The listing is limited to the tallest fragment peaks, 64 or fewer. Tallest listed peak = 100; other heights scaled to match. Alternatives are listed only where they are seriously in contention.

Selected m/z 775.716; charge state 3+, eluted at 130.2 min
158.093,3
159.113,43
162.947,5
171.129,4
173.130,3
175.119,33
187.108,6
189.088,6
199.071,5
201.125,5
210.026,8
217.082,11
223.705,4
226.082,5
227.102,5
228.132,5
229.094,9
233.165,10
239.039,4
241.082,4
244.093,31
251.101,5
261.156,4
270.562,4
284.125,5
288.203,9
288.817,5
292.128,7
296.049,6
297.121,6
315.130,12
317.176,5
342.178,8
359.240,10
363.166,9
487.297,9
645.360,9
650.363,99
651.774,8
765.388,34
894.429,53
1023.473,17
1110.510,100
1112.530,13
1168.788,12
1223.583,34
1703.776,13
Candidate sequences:
1. SVNEALNNLFISEEDYQALR: 0.99
Mods: none
Chemical formula: C101H157N27O36
Backbone bonds with an ion: 11 of 19
Measured neutral mass: 2324.126 Da
Order not fixed by the main ion series: S1-V2, N3-F10
Fragment annotation:
158.09	y1-NH3+
159.11	a2+
173.13	int IS-CO
175.12	y1+
187.11	b2+
189.09	int SE-CO
199.07	int SE-H2O
201.13	int IS
217.08	int SE
226.08	int NE-H2O
228.13	int LN
229.09	int NN
244.09	int NE
284.13	b3-NH3+
288.20	y2+
292.13	int YQ
297.12	int NEA-H2O
315.13	int NEA
342.18	int LNN
359.24	y3+
363.17	int YQA
487.30	y4+
650.36	y5+
765.39	y6+
894.43	y7+
1023.47	y8+
1110.51	y9+
1223.58	y10+

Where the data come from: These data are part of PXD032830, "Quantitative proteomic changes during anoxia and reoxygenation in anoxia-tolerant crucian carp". The sample: organism: Carassius carassius. Protease for the digest: trypsin. Data were collected on Q Exactive.